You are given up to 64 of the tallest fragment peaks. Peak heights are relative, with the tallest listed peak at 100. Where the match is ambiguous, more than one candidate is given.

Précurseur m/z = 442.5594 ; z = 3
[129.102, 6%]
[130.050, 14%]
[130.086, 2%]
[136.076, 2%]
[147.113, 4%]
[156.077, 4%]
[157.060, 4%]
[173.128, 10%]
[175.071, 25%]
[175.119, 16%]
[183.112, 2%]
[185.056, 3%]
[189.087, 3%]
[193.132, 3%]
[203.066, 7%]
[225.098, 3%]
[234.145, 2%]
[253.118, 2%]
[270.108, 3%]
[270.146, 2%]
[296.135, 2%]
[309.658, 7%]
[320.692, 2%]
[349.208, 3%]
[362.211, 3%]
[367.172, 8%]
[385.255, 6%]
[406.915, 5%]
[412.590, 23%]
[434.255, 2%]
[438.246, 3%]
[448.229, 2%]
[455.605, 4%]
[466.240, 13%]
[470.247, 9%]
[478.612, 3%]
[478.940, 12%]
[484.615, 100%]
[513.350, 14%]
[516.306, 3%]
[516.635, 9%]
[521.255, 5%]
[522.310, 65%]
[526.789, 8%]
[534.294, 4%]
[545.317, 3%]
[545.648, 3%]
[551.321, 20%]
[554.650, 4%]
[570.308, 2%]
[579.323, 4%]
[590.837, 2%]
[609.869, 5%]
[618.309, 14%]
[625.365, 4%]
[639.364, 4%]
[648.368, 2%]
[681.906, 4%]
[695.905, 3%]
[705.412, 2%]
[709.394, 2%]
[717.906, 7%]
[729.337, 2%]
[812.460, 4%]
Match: HSAAVLEPGDTTK (0.90)
Modifications: none | Calculated monoisotopic mass: 1324.6623 Da | Matched intensity: 15% | Bond coverage: 9 of 12 | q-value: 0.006 | Protein: Uncharacterized protein (AXG93_163s1270, A0A176VCA7) | Position in protein: 484-496 | Residues the ladder does not order: H1-S2, G9-D10
Peak assignments: 129.10 = y1-H2O; 130.09 = y1-NH3; 147.11 = y1; 225.10 = b2; 296.14 = b3; 309.66 = y6++; 349.21 = y3; 367.17 = b4; 438.25 = a5; 448.23 = b5-H2O; 466.24 = b5; 521.26 = y5; 579.32 = b6; 618.31 = y6; 729.34 = y7-H2O

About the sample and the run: Sample species: Marchantia polymorpha. Enzyme used for proteolysis: trypsin. Which instrument and fragmentation? Orbitrap Exploris 480 and HCD.